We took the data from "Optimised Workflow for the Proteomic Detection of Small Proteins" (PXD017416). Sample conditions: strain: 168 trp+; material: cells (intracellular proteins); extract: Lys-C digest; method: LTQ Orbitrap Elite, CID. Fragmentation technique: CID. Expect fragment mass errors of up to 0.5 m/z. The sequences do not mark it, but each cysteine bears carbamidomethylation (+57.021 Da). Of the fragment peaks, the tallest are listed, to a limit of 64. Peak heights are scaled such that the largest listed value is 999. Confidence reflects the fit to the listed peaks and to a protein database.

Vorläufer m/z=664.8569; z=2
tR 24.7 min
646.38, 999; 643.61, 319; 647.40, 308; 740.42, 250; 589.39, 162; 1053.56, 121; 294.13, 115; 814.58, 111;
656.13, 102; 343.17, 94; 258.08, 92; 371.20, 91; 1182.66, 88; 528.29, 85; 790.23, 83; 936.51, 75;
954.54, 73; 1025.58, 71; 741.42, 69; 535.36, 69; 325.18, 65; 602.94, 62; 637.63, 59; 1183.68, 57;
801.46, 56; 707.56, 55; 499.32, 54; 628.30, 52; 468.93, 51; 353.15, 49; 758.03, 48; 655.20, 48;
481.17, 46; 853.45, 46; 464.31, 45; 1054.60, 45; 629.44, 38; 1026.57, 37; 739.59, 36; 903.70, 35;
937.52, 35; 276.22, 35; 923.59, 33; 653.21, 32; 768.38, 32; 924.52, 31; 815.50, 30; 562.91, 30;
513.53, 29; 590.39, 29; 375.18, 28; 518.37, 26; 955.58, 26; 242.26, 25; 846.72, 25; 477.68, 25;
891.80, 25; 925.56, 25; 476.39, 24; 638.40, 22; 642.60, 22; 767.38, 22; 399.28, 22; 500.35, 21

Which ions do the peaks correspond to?
m/z 276.22: y2+
m/z 375.18: y3+
m/z 476.39: y4+
m/z 589.39: y5+
m/z 801.46: y7+
m/z 399.28: b3+
m/z 528.29: b4+
m/z 740.42: b6+
m/z 853.45: b7+
m/z 954.54: b8+
m/z 1053.56: b9+
m/z 1182.66: b10+
m/z 258.08: y2-H2O+
m/z 936.51: b8-H2O+
m/z 242.26: a2+
m/z 371.20: a3+
m/z 1025.58: a9+
m/z 656.13: parent-H2O++
m/z 590.39: y5+ iso1
m/z 741.42: b6+ iso1
m/z 955.58: b8+ iso1
m/z 1054.60: b9+ iso1
m/z 1183.68: b10+ iso1

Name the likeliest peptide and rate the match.
RLEEPDLTVEK [99%]

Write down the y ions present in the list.
y2, y3, y4, y5 and y7.

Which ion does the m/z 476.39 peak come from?
Peak at m/z 476.39, assigned y4+: the last 4 residues (TVEK), charge 1+.